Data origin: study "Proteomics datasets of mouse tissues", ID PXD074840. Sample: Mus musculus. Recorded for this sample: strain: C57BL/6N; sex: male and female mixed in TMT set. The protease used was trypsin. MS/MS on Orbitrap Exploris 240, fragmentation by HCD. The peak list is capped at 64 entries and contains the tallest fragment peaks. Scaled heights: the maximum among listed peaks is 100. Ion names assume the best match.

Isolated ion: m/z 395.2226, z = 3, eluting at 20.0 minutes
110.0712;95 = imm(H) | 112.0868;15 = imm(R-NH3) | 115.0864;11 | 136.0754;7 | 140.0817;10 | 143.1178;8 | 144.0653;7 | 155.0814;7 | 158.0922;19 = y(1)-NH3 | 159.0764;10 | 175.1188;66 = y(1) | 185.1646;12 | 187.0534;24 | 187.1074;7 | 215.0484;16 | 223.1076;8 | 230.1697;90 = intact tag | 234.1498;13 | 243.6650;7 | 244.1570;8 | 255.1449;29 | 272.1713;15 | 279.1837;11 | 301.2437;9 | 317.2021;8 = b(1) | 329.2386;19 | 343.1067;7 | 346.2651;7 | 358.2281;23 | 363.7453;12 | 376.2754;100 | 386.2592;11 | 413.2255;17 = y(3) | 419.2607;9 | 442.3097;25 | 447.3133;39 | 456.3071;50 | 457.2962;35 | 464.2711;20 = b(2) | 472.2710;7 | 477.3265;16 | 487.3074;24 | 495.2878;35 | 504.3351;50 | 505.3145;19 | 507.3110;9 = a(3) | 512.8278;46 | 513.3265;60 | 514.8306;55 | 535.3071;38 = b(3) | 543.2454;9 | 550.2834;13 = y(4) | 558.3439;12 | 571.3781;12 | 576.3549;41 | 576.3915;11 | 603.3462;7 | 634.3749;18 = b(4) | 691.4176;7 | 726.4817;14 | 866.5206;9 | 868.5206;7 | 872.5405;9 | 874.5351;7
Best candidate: (+229.16)-SFAVHTHR, 99%
Calculated mass: 1182.6461 Da; Matched intensity: 29%; Bonds covered: 6 of 7; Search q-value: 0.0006; Protein's organism: Mus musculus; Precursor neutral mass: 1182.646 Da; Residues whose order the peaks leave open: T6-H7